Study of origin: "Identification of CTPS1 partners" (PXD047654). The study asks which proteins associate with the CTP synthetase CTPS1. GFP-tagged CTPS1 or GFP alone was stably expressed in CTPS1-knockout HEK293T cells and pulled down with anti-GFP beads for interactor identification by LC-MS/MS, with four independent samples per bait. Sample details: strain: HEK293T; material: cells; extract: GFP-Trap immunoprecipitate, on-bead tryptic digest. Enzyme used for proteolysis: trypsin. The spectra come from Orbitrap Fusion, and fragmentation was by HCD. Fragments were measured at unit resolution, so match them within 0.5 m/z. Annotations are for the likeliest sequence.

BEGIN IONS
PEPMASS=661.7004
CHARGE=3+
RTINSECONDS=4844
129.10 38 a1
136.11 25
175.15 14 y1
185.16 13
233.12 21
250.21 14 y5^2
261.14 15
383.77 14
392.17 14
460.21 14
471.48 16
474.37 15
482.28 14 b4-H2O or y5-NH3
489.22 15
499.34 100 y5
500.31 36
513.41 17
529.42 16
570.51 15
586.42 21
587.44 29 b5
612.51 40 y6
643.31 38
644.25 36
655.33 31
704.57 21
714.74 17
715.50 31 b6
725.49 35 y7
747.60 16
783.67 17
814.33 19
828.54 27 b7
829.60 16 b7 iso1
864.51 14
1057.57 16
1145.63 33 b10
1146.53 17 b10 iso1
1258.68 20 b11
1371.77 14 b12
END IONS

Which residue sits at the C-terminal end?
Arginine (R)

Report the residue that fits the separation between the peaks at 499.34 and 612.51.
The distance between the peaks is 113.17, which fits the residue mass of leucine or isoleucine (L/I), 113.08.

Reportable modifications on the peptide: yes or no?
No, none.

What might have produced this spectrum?
RETLSQISDDLLIPGLGR (confident, 99%)

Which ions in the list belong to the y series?
y1, y5, y6 and y7.

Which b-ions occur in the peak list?
b5, b6, b7, b10, b11 and b12.